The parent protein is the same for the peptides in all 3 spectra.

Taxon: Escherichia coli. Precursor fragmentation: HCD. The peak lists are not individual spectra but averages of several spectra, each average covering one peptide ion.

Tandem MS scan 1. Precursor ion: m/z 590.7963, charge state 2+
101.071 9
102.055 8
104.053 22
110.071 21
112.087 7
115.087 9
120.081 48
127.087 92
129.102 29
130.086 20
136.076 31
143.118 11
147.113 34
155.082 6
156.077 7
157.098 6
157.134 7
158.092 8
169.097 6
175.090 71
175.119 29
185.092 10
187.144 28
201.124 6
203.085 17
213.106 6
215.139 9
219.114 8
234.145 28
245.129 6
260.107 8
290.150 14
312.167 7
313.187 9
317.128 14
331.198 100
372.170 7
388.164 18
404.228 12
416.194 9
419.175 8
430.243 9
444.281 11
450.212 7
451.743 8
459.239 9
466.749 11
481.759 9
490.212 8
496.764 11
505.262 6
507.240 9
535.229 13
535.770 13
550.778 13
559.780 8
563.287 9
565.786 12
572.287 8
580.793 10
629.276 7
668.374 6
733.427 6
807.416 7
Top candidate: AMGGMAAFIPSK
Match confidence: confident
Annotation:
101.071 9 "unknown"
102.055 8 "unknown"
104.053 22 "imm(M)"
110.071 21 "unknown"
112.087 7 "unknown"
115.087 9 "unknown"
120.081 48 "imm(F)"
127.087 92 "unknown"
129.102 29 "y1-18"
130.086 20 "y1-17"
136.076 31 "unknown"
143.118 11 "unknown"
147.113 34 "y1"
155.082 6 "unknown"
156.077 7 "unknown"
157.098 6 "unknown"
157.134 7 "unknown"
158.092 8 "unknown"
169.097 6 "unknown"
175.090 71 "a2"
175.119 29 "unknown"
185.092 10 "unknown"
187.144 28 "unknown"
201.124 6 "unknown"
203.085 17 "b2"
213.106 6 "unknown"
215.139 9 "unknown"
219.114 8 "unknown"
234.145 28 "y2"
245.129 6 "unknown"
260.107 8 "b3"
290.150 14 "internal AAF"
312.167 7 "unknown"
313.187 9 "y3-18"
317.128 14 "b4"
331.198 100 "y3"
372.170 7 "unknown"
388.164 18 "unknown"
404.228 12 "unknown"
416.194 9 "unknown"
419.175 8 "unknown"
430.243 9 "unknown"
444.281 11 "y4"
450.212 7 "unknown"
451.743 8 "unknown"
459.239 9 "unknown"
466.749 11 "unknown"
481.759 9 "unknown"
490.212 8 "unknown"
496.764 11 "unknown"
505.262 6 "unknown"
507.240 9 "unknown"
535.229 13 "unknown"
535.770 13 "unknown"
550.778 13 "unknown"
559.780 8 "unknown"
563.287 9 "unknown"
565.786 12 "unknown"
572.287 8 "unknown"
580.793 10 "unknown"
629.276 7 "unknown"
668.374 6 "unknown"
733.427 6 "y7"
807.416 7 "unknown"

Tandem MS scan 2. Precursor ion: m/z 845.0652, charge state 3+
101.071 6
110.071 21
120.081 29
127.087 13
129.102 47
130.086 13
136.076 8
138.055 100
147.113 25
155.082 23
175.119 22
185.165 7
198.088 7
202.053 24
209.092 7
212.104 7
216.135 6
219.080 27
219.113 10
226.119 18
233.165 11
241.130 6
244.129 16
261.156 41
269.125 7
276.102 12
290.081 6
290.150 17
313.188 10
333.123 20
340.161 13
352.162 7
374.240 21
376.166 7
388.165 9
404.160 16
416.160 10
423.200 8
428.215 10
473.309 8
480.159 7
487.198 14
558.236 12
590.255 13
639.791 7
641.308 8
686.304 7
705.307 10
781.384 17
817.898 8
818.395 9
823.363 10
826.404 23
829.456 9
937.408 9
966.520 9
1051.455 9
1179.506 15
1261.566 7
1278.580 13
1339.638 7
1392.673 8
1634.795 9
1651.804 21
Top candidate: AM(+15.99)GGM(+15.99)AAFIPSKDEEHNNQVLNK
Match confidence: confident
Annotation:
101.071 6 "imm(Q)"
110.071 21 "imm(H)"
120.081 29 "imm(F)"
127.087 13 "unknown"
129.102 47 "y1-18"
130.086 13 "y1-17"
136.076 8 "unknown"
138.055 100 "unknown"
147.113 25 "y1"
155.082 23 "b2-64"
175.119 22 "unknown"
185.165 7 "unknown"
198.088 7 "unknown"
202.053 24 "unknown"
209.092 7 "unknown"
212.104 7 "b3-64"
216.135 6 "unknown"
219.080 27 "b2"
219.113 10 "unknown"
226.119 18 "unknown"
233.165 11 "unknown"
241.130 6 "unknown"
244.129 16 "y2-17"
261.156 41 "y2"
269.125 7 "b4-64"
276.102 12 "b3"
290.081 6 "unknown"
290.150 17 "internal AAF"
313.188 10 "internal PSK"
333.123 20 "b4"
340.161 13 "unknown"
352.162 7 "unknown"
374.240 21 "y3"
376.166 7 "unknown"
388.165 9 "unknown"
404.160 16 "unknown"
416.160 10 "b5-64"
423.200 8 "unknown"
428.215 10 "internal PSKD"
473.309 8 "y4"
480.159 7 "b5"
487.198 14 "b6-64"
558.236 12 "b7-64"
590.255 13 "unknown"
639.791 7 "unknown"
641.308 8 "unknown"
686.304 7 "internal PSKDEE"
705.307 10 "b8-64"
781.384 17 "unknown"
817.898 8 "y14-17(2+)"
818.395 9 "b9-64"
823.363 10 "unknown"
826.404 23 "y14(2+)"
829.456 9 "y7"
937.408 9 "unknown"
966.520 9 "y8"
1051.455 9 "unknown"
1179.506 15 "unknown"
1261.566 7 "unknown"
1278.580 13 "unknown"
1339.638 7 "unknown"
1392.673 8 "unknown"
1634.795 9 "unknown"
1651.804 21 "y14"

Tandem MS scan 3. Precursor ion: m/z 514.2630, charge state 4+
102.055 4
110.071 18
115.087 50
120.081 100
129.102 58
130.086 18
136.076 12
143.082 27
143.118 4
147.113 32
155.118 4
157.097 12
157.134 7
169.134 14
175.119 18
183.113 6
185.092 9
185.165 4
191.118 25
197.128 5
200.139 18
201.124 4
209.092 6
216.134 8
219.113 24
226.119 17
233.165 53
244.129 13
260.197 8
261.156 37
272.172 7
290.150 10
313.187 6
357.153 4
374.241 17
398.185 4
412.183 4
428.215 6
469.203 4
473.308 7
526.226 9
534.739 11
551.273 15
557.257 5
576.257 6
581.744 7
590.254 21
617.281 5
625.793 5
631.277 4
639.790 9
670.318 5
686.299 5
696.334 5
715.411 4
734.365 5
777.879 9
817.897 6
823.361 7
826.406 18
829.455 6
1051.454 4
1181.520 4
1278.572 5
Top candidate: AAFIPSKDEEHNNQVLNK
Match confidence: confident
Annotation:
102.055 4 "imm(E)"
110.071 18 "imm(H)"
115.087 50 "a2"
120.081 100 "imm(F)"
129.102 58 "y1-18"
130.086 18 "y1-17"
136.076 12 "unknown"
143.082 27 "b2"
143.118 4 "unknown"
147.113 32 "y1"
155.118 4 "unknown"
157.097 12 "internal PS-28"
157.134 7 "unknown"
169.134 14 "unknown"
175.119 18 "unknown"
183.113 6 "unknown"
185.092 9 "internal PS"
185.165 4 "unknown"
191.118 25 "internal AF-28"
197.128 5 "unknown"
200.139 18 "unknown"
201.124 4 "unknown"
209.092 6 "unknown"
216.134 8 "internal SK"
219.113 24 "internal AF"
226.119 17 "unknown"
233.165 53 "unknown"
244.129 13 "y2-17"
260.197 8 "unknown"
261.156 37 "y2"
272.172 7 "unknown"
290.150 10 "b3"
313.187 6 "internal PSK"
357.153 4 "internal NNQ"
374.241 17 "y3"
398.185 4 "unknown"
412.183 4 "unknown"
428.215 6 "internal PSKD"
469.203 4 "unknown"
473.308 7 "y4"
526.226 9 "unknown"
534.739 11 "unknown"
551.273 15 "y14(3+)"
557.257 5 "internal PSKDE"
576.257 6 "unknown"
581.744 7 "unknown"
590.254 21 "unknown"
617.281 5 "unknown"
625.793 5 "unknown"
631.277 4 "unknown"
639.790 9 "unknown"
670.318 5 "b12(2+)"
686.299 5 "internal PSKDEE"
696.334 5 "unknown"
715.411 4 "b7"
734.365 5 "y12(2+)"
777.879 9 "y13(2+)"
817.897 6 "y14-17(2+)"
823.361 7 "unknown"
826.406 18 "y14(2+)"
829.455 6 "y7"
1051.454 4 "unknown"
1181.520 4 "unknown"
1278.572 5 "unknown"

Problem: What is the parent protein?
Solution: Malate synthase A (aceB, P08997).

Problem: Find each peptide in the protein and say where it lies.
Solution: AMGGMAAFIPSK (326-337), AMGGMAAFIPSKDEEHNNQVLNK (326-348), AAFIPSKDEEHNNQVLNK (331-348).

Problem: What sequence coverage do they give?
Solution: Sequence coverage is 4% (23 of 533 residues).